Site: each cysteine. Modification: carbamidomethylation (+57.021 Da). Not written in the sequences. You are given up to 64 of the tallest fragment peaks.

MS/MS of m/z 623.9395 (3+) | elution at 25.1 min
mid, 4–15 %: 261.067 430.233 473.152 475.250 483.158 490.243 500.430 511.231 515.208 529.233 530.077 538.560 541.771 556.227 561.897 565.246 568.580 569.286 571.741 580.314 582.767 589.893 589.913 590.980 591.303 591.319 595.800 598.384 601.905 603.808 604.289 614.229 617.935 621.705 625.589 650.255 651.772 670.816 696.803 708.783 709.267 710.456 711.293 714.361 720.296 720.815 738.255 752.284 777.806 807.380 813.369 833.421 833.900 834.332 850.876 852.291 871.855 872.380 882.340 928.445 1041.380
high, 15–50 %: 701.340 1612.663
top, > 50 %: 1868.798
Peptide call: KEPVDEDLY[Phospho]PEHYR, high, 99%
Theoretical neutral mass: 1868.7982 Da
Mass error: -0.8 ppm
Explained intensity: 22%
Bond coverage: 6 of 13
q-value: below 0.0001
Protein: DNA (cytosine-5)-methyltransferase 1 (DNMT1, P26358)
Peak identities: 701.340: y5; 1612.663: y12; 617.935: precursor-H2O^3; 529.233: y7^2; 813.369: b7; 556.227: int. PVDED; 604.289: y4; 708.783: y10^2; 475.250: y3

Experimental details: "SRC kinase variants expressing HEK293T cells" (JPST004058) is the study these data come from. The origin of the sample is Homo sapiens. Conditions of this sample: strain: HEK293T; material: cell lysate; extract: TiO2 phosphopeptide enrichment. The proteins underwent trypsin digestion.